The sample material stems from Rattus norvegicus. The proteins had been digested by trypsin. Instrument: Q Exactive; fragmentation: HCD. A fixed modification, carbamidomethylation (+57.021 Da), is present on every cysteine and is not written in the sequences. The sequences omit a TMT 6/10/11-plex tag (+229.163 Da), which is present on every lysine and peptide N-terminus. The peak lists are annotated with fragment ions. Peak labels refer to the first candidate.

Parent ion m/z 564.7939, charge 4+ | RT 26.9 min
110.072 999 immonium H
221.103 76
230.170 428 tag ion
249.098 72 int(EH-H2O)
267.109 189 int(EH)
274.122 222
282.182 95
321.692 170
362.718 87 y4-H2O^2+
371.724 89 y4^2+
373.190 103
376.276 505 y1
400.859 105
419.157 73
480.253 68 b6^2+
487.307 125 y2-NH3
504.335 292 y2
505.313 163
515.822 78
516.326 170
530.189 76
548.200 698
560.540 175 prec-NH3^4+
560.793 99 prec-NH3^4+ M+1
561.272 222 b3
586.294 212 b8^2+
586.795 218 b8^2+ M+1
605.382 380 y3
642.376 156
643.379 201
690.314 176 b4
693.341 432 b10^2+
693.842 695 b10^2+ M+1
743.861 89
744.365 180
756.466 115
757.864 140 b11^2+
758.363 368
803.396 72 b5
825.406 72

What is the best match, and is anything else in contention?
1. SEDELRPDVDEHTQK | 99%

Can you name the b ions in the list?
b3, b4, b5, b6, b8, b10 and b11.

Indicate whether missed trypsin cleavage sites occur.
The peptide contains none.